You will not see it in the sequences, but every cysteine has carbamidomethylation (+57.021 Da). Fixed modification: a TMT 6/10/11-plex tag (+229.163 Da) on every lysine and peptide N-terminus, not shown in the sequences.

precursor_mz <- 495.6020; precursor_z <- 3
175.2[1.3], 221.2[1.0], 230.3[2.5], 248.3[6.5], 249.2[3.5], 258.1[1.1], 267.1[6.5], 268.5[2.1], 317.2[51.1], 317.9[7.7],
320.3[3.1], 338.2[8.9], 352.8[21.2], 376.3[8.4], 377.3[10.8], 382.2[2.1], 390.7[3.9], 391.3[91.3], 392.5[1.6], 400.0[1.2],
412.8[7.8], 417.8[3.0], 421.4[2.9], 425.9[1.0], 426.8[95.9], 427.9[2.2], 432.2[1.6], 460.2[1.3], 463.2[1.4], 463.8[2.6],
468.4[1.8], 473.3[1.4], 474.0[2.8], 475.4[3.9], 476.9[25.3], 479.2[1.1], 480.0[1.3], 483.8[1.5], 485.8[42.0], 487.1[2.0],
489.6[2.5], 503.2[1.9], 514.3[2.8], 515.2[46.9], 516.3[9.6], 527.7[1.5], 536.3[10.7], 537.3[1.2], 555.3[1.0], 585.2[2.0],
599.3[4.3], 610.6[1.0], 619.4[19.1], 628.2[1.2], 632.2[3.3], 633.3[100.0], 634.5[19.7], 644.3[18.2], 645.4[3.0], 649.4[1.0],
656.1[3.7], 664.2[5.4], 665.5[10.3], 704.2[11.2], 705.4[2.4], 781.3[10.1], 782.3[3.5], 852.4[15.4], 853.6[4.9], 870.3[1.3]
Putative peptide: AVDEHAPCK (0.99)
Modified residues: only the fixed ones | Elemental formula: C58[13C]8H107N15[15N]2O19S | Calculated monoisotopic mass: 1483.7859 Da | Precursor mass error: -1.2 ppm | Cleavages seen: 6 of 8 | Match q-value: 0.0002 | Source protein: Uncharacterized protein (PAPYR_7483, A0ABQ8UD57) | Organism: Paratrimastix pyriformis | Order not shown by the fragments: A1-D3
Fragment ions:
376.3 y(1)
536.3 y(2)
633.3 y(3)
317.2 y(3)^2
704.2 y(4)
352.8 y(4)^2
485.8 y(6)^2
515.2 b(3)
644.3 b(4)
781.3 b(5)
391.3 b(5)^2
852.4 b(6)
426.8 b(6)^2
475.4 b(7)^2
476.9 y(6)-18^2
516.3 b(3) 13C
537.3 y(2) 13C
634.5 y(3) 13C
645.4 b(4) 13C
705.4 y(4) 13C
782.3 b(5) 13C
853.6 b(6) 13C

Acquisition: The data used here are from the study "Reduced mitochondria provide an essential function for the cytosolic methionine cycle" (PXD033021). Sample source (organism): Paratrimastix pyriformis. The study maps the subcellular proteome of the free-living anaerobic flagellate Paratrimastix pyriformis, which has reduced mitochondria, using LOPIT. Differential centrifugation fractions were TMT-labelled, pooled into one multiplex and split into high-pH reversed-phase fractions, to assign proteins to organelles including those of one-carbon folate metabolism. Digestion of the proteins employed trypsin. Acquired on Orbitrap Fusion with CID. Expect fragment mass errors of up to 0.5 m/z.